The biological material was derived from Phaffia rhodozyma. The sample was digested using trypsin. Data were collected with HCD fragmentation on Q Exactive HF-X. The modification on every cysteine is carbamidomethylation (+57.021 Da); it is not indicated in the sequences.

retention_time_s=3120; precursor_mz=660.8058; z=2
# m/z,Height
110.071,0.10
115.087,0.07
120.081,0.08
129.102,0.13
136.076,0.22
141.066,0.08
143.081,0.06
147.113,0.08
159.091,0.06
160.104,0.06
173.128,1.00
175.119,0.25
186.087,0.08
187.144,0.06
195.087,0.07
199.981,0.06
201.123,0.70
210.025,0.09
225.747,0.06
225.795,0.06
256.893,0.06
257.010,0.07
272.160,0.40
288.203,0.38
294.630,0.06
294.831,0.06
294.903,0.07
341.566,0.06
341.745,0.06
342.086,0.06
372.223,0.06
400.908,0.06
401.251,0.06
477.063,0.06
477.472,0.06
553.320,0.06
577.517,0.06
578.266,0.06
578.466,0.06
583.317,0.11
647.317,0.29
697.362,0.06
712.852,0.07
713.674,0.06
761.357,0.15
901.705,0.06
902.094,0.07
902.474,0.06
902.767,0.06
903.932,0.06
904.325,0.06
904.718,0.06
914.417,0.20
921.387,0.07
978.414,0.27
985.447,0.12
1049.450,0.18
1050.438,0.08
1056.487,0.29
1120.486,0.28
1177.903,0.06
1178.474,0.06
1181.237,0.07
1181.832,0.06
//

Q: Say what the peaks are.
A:
175.119	y1 +R
288.203	y2 +L
647.317	y5 +PM(ox)D
761.357	y6 +N
921.387	y7 +C
978.414	y8 +G
1049.450	y9 +A
1120.486	y10 +A
201.123	b2 +TV
272.160	b3 +A
583.317	y5-CH4SO
697.362	y6-CH4SO
914.417	y8-CH4SO
985.447	y9-CH4SO
1056.487	y10-CH4SO
173.128	a2
115.087	int AA-CO
143.081	int AA

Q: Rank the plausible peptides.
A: {"TVAAGCNPM(ox)DLR": "very strong"}